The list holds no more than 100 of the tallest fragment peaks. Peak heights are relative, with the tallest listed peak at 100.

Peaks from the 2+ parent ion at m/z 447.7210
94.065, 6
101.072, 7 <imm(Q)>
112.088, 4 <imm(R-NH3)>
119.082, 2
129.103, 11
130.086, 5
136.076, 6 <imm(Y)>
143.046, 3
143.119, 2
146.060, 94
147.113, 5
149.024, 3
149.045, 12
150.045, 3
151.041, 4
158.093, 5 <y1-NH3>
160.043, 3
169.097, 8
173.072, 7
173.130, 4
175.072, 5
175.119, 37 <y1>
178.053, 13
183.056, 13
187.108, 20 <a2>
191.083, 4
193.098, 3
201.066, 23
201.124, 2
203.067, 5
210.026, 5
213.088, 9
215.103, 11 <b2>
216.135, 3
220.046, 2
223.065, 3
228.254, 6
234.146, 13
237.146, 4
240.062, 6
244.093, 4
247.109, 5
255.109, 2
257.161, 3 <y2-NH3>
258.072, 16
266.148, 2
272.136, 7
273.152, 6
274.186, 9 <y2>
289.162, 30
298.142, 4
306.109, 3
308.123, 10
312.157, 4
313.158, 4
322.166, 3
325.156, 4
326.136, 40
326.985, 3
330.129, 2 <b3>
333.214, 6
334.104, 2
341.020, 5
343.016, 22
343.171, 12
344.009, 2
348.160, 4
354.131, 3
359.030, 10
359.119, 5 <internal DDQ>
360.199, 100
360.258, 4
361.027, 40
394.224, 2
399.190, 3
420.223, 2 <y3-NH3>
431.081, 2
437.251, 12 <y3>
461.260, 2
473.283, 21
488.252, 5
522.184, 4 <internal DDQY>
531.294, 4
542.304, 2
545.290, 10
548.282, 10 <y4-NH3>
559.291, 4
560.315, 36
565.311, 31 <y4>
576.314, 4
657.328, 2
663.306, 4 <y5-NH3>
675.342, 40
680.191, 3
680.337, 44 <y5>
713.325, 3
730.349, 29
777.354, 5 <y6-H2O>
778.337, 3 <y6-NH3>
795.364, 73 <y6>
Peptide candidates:
* VDDQYVR (99%)
Formula: C38H59N11O14
Calculated mass: 893.4243 Da
Precursor mass error: +3.5 ppm
Backbone bonds with an ion: 6 of 6
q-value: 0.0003
Order not fixed by the main ion series: none

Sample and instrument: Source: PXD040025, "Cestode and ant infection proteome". The sample derives from Temnothorax nylanderi. Protein digestion was performed with trypsin. Instrument and fragmentation method: Q Exactive HF, HCD.